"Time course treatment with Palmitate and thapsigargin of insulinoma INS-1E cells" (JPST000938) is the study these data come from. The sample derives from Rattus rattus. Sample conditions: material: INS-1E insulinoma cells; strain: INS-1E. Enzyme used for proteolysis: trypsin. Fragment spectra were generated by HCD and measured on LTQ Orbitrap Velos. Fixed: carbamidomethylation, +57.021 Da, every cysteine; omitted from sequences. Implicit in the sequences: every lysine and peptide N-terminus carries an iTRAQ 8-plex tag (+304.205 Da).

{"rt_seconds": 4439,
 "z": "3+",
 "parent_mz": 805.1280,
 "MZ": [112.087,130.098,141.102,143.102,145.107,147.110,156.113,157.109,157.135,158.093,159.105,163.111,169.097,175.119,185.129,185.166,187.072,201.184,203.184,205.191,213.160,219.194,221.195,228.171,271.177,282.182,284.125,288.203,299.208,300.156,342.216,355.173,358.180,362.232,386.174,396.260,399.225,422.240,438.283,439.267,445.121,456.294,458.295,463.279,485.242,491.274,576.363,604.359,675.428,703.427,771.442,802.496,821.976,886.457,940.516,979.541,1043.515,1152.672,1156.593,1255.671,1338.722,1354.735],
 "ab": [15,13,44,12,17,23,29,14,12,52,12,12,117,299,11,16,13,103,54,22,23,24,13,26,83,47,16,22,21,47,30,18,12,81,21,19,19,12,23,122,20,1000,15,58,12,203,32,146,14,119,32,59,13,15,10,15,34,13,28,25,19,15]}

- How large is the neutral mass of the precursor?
  From (m/z − 1.00728) × 3 we get 2412.362 Da.

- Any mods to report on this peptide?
  Nope.

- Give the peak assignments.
  175.12 → y1
288.20 → y2
456.29 → y4
771.44 → y7
886.46 → y8
362.23 → b1
491.27 → b2
604.36 → b3
703.43 → b4
802.50 → b5
821.98 → b13++
979.54 → b16++
157.11 → y1-H2O
158.09 → y1-NH3
271.18 → y2-NH3
342.22 → y3-NH3
438.28 → y4-H2O
439.27 → y4-NH3
463.28 → a2
576.36 → a3
675.43 → a4
141.10 → int(PA-CO)
157.14 → int(AL-CO)
169.10 → int(PA)
185.13 → int(AL)
185.17 → int(IV-CO)
213.16 → int(IV)
282.18 → int(PAL)
284.13 → int(DPA)
112.09 → imm(R-NH3)

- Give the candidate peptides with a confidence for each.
  GEIVVIGATNRLDSIDPALR
Assignment confidence: 99%

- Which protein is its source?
  ATPase family, AAA domain containing 2B (Atad2b, A0A0G2JX30, Rattus norvegicus), residues 537 to 556 (other genes whose proteins hold it: 1).

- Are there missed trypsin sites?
  Missed cleavages: 1; C-terminal to R11.

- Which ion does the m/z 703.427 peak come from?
  Identity of m/z 703.427: b4 - the first 4 residues (GEIV), charge 1+.

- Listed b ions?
  b1, b2, b3, b4, b5, b13 and b16.